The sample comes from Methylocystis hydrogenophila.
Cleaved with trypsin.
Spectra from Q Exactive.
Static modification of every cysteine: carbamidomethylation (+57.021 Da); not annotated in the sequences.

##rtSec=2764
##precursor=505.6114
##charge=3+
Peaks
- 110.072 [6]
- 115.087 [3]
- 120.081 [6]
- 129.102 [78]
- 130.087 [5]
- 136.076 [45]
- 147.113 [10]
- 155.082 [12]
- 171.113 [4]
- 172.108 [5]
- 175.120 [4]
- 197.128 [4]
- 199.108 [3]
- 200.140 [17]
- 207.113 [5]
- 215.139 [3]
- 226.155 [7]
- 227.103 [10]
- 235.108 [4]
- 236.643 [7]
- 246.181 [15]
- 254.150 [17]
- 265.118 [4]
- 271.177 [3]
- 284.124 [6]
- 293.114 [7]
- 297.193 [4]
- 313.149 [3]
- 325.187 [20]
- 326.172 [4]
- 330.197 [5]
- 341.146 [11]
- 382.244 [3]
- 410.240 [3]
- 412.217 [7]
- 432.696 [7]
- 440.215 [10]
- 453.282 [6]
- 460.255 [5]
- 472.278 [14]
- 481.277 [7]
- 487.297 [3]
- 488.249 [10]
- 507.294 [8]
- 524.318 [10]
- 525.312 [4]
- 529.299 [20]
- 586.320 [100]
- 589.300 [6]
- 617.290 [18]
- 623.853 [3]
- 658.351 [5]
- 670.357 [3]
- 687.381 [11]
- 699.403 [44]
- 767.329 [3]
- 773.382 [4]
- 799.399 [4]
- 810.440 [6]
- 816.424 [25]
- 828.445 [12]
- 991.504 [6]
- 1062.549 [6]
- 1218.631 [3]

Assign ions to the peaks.
m/z 586.320: y6
m/z 129.102: y1-H2O
m/z 136.076: imm Y
m/z 699.403: y7
m/z 816.424: b8
m/z 325.187: PGVA internal
m/z 529.299: y5
m/z 617.290: PGVAYE internal
m/z 200.140: b2
m/z 254.150: b6-NH3(2+)
m/z 246.181: y2
m/z 472.278: y4
m/z 828.445: y8
m/z 155.082: PG internal
m/z 341.146: GGPE internal
m/z 687.381: b7
m/z 227.103: PE internal
m/z 524.318: b6
m/z 147.113: y1
m/z 488.249: PGVAY internal
m/z 507.294: b6-NH3
m/z 236.643: y4(2+)
m/z 293.114: YE internal
m/z 226.155: KP internal
m/z 991.504: y9
m/z 453.282: b5
m/z 810.440: y8-H2O
m/z 1062.549: y10
m/z 284.124: GPE internal
m/z 658.351: y13(2+)
m/z 130.087: y1-NH3
m/z 207.113: AY-CO internal
m/z 171.113: VA internal
m/z 235.108: AY internal
m/z 297.193: b3
m/z 799.399: b8-NH3
m/z 326.172: PEV internal
m/z 265.118: YE-CO internal
m/z 670.357: b7-NH3
m/z 382.244: KPGV internal
m/z 199.108: PE-CO internal
m/z 1218.631: y12

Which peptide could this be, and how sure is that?
AKPGVAYELGGPEVK
Confidence in the match: 0.99

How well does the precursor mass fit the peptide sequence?
Error -1.1 ppm vs. calculated m/z 505.6120.

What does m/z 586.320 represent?
Ion y6 is the peak at m/z 586.320: the last 6 residues (GGPEVK), charge 1+.

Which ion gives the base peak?
The signal at m/z 586.320 is annotated y6: the last 6 residues (GGPEVK), charge 1+.